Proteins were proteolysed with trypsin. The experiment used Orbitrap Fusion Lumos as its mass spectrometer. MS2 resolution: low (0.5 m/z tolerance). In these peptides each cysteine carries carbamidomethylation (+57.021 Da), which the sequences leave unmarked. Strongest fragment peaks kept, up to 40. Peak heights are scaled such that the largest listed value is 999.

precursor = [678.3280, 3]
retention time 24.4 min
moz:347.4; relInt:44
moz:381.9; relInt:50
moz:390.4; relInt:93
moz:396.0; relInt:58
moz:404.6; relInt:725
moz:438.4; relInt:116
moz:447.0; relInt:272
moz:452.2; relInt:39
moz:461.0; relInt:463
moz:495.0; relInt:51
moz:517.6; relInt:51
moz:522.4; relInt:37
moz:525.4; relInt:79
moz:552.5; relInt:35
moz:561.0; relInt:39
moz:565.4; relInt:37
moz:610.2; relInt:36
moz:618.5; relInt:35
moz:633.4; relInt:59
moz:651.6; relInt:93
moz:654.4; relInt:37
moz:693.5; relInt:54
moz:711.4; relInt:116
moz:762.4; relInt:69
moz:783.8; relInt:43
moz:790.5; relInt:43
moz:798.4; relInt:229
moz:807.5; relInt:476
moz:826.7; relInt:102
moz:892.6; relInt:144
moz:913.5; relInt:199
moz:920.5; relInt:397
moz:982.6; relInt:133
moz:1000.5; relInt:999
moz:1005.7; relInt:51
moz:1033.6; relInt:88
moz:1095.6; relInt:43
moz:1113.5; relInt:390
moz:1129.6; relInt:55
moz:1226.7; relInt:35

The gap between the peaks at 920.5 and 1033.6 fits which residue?
Measured gap 113.1 versus residue mass 113.1: a match to leucine or isoleucine (L/I).

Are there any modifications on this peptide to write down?
None to report.

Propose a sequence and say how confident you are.
LRHDNGNIISDSGEGYASK
Conf.: 99%

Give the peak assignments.
y5+ (525.4), y6+ (654.4), y7+ (711.4), y8+ (798.4), y9+ (913.5), y10+ (1000.5), y11+ (1113.5), y12+ (1226.7), b4+ (522.4), b7+ (807.5), b7++ (404.6), b8+ (920.5), b9+ (1033.6), b9++ (517.6), b10++ (561.0), b11++ (618.5), y10-H2O+ (982.6), y11-H2O+ (1095.6), b7-NH3+ (790.5), a8+ (892.6), b8++ or b13+++ (461.0)

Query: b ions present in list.
b4, b7, b8, b9, b10 and b11.